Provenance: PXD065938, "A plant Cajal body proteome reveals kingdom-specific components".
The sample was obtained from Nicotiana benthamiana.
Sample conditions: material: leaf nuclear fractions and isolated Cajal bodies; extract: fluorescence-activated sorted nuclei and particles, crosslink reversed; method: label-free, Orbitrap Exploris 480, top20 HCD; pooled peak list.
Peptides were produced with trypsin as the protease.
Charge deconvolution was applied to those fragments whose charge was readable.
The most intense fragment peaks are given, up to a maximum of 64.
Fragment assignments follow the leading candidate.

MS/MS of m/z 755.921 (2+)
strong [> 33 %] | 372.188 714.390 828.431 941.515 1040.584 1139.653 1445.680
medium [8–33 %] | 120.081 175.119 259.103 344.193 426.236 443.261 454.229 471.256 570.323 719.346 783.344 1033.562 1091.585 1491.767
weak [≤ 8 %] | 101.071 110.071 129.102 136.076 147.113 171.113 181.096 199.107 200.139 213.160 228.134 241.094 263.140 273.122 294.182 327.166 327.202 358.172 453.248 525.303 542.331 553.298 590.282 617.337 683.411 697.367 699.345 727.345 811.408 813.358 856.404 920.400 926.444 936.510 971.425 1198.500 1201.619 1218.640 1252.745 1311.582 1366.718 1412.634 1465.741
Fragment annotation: 175.119 = y1 +R; 617.337 = y6; 714.390 = y7 +P; 828.431 = y8 +N; 941.515 = y9 +I; 1040.584 = y10 +V; 1139.653 = y11 +V; 1252.745 = y12 +I; 259.103 = b3 +GSN; 372.188 = b4 +I; 471.256 = b5 +V; 570.323 = b6 +V; 683.411 = b7 +I; 697.367 = y7-NH3; 811.408 = y8-NH3; 241.094 = b3-H2O; 453.248 = b5-H2O; 454.229 = b5-NH3; 553.298 = b6-NH3; 1091.585 = b12-H2O; 344.193 = a4; 443.261 = a5; 542.331 = a6; 200.139 = NI-CO internal; 213.160 = IV internal; 228.134 = NI internal; 327.202 = NIV internal
Rank 1: GSNIVVINPGSANIR
Conf.: very high, 99%
Alternative assignments: nothing close
Chemical formula: C64H111N21O21
Backbone bonds with an ion: 8 of 14
Observed mass: 1509.827 Da
Order not shown by the fragments: G1-N3, G10-I14